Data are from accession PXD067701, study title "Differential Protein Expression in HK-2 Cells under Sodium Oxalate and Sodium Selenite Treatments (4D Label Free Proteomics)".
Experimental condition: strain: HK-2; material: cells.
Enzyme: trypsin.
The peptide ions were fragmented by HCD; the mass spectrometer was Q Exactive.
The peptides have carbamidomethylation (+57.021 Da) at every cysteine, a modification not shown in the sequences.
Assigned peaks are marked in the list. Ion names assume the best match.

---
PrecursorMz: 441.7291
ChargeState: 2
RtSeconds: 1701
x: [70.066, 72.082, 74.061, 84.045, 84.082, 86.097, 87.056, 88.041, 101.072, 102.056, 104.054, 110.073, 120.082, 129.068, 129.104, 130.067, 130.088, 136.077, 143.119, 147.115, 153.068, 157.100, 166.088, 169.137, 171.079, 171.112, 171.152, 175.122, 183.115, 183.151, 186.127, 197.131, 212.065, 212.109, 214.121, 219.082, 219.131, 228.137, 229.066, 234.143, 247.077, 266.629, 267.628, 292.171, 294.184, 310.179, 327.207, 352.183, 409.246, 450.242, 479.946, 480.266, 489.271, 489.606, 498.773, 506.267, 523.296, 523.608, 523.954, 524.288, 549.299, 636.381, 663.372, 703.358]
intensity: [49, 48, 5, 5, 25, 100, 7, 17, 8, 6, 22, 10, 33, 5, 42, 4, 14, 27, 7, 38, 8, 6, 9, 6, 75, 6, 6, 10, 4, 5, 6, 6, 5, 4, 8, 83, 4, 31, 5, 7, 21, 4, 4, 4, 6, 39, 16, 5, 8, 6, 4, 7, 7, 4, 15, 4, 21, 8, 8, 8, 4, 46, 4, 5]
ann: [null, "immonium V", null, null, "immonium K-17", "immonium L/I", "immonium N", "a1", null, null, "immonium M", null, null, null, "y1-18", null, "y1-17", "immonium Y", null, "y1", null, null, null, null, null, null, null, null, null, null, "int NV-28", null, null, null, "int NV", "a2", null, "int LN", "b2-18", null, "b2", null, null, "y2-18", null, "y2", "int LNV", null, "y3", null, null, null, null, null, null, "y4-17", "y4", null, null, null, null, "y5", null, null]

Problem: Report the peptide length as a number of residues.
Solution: The peptide is 7 residues long.

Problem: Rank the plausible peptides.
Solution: DMLNVYK, probability 99%